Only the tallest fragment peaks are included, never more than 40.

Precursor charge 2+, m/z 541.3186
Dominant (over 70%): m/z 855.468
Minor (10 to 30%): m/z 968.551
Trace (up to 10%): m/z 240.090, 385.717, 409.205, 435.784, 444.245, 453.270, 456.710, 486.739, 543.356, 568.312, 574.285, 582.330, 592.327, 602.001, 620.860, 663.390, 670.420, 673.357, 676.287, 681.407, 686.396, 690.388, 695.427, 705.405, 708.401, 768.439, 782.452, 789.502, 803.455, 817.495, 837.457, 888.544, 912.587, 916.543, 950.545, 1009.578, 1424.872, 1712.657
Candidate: ILSSLRFVF - 0.99
PTMs: none; Precursor error: -9.7 ppm; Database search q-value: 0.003; Neutral mass: 1080.623 Da; Order not fixed by the main ion series: none
Matched peaks:
568.312  y4
681.407  y5
768.439  y6
855.468  y7
968.551  y8
670.420  b6
817.495  b7
916.543  b8
837.457  y7-H2O
950.545  y8-H2O
789.502  a7

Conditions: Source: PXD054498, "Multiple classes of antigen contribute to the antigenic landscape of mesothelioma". Sample species: Homo sapiens. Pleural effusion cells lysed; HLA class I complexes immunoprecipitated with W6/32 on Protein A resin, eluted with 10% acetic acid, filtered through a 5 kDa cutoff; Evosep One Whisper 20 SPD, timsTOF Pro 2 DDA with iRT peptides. The workflow contained no protease digestion step. MS instrument: Bruker Daltonics timsTOF series.